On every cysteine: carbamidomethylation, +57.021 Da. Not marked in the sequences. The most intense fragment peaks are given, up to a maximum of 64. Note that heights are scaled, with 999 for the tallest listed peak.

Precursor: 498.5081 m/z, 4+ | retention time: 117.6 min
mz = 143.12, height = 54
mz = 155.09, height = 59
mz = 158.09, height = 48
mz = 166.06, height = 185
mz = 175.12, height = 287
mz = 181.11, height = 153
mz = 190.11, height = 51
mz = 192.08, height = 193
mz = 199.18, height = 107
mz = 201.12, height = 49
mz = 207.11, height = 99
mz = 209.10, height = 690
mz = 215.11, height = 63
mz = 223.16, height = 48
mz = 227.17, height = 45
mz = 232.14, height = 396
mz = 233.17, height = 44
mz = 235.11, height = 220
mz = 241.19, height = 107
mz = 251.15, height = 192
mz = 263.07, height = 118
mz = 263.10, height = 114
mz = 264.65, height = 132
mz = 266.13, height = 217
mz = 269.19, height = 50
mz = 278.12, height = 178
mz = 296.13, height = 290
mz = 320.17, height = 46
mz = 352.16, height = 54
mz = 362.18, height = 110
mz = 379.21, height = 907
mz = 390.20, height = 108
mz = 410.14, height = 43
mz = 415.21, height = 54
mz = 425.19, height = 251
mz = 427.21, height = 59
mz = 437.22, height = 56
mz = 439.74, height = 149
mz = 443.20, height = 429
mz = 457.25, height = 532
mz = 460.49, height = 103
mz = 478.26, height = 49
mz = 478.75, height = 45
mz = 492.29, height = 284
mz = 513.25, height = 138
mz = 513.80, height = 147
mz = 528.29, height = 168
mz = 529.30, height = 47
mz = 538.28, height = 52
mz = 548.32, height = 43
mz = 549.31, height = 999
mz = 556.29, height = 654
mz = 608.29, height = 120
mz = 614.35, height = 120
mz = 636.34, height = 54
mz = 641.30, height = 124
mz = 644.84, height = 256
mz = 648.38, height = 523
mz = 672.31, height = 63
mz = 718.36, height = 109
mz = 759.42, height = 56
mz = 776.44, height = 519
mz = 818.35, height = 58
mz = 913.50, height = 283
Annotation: 549.31 is y5; 379.21 is y3; 209.10 is b2; 556.29 is b5; 457.25 is y8 2+; 648.38 is y6; 776.44 is y7; 443.20 is b4; 232.14 is y2; 296.13 is b3; 175.12 is y1; 492.29 is y4; 913.50 is y8; 644.84 is y11 2+; 425.19 is b4-H2O; 235.11 is int(SF); 266.13 is int(HQ); 251.15 is int(IH); 278.12 is b3-H2O; 528.29 is a5; 181.11 is a2; 513.80 is y9 2+; 513.25 is int(DFIH); 608.29 is b10 2+; 263.07 is int(M(ox)D); 263.10 is int(DF); 362.18 is y3-NH3; 718.36 is y12 2+; 207.11 is int(SF-CO); 215.11 is y2-NH3; 672.31 is b11 2+; 818.35 is b7; 759.42 is y7-NH3; 352.16 is b6 2+; 415.21 is a4; 636.34 is y11-NH3 2+; 190.11 is y3 2+; 158.09 is y1-NH3; 223.16 is int(IH-CO); 410.14 is int(M(ox)DF)
Peptide: AHSFLM(ox)DFIHQVGLFGR
Match confidence: 99%
Close rivals: none
Calculated mass: 1989.9883 Da; Precursor mass error: +7.5 ppm; Cleavages seen: 15 of 16; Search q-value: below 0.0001; Protein match: Nuclear pore complex protein Nup133 (NUP133, Q8WUM0); Protein positions: 607-623; Organism: Homo sapiens; Residues whose order the peaks leave open: A1-H2

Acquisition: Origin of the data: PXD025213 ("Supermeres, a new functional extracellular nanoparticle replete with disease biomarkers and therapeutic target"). Source species: Homo sapiens. Proteolysis was carried out with trypsin. The fragmentation method was HCD, and the measurements were made on Q Exactive Plus.